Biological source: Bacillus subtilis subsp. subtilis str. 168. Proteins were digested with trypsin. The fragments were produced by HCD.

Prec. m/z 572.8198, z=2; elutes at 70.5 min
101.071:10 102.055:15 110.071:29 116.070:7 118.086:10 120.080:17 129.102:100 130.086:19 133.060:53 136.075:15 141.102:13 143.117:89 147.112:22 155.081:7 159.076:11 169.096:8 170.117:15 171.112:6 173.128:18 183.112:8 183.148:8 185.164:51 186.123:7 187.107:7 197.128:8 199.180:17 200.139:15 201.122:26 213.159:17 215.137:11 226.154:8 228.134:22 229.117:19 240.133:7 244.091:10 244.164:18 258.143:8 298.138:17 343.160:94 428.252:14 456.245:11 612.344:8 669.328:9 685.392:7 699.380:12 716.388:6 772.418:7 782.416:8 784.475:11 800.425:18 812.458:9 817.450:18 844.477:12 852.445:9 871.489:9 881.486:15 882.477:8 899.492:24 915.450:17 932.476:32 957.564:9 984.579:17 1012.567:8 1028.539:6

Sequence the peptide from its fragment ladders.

Charge 2+ and m/z 572.8198 put the neutral mass of the precursor at 1143.625 Da.

y series read C-terminus first; origin at water plus a proton (19.018):
y1 133.060: +114.042 = N
y? 817.450: +684.390 = a stretch of undetermined residues
y? 932.476: +115.026 = D
Whole peptide (MH+) minus the last y ion: 212.16 = maybe L/I + V; order not shown

b series, N-terminal end first, starting from the mass of a proton (1.007):
b2 213.159: +212.152 = maybe L/I + V; order not shown
b4 456.245: +243.086 = maybe D + Q, or E + N, or G + W; order not shown
b5 612.344: +156.099 = R
b6 699.380: +87.036 = S
b7 812.458: +113.078 = L/I
b8 899.492: +87.034 = S
b9 1012.567: +113.075 = L/I
What is left from the last b ion to MH+ less water: 114.05 = N

The complement of y 817.450 lies 128.06 from b 456.245: Q

The steps fix <gap 212.152>DQRSLSLN, where a mass stands for residues that they leave open. Any L could be I.

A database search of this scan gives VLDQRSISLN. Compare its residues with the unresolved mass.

212.152 Da is VL, whose residues add up to 212.152.
The peptide's calculated mass is 1143.625 Da.

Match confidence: confident, 99%
Peak identities:
101.071 imm. Q
133.060 y(1)
185.164 a(2)
213.159 b(2)
228.134 y(2)-H2O
229.117 y(2)-NH3
428.252 y(4)-H2O
456.245 b(4)
612.344 b(5)
699.380 b(6)
800.425 y(7)-NH3
812.458 b(7)
817.450 y(7)
881.486 b(8)-H2O
899.492 b(8)
915.450 y(8)-NH3
932.476 y(8)
984.579 a(9)
1012.567 b(9)
1028.539 y(9)-NH3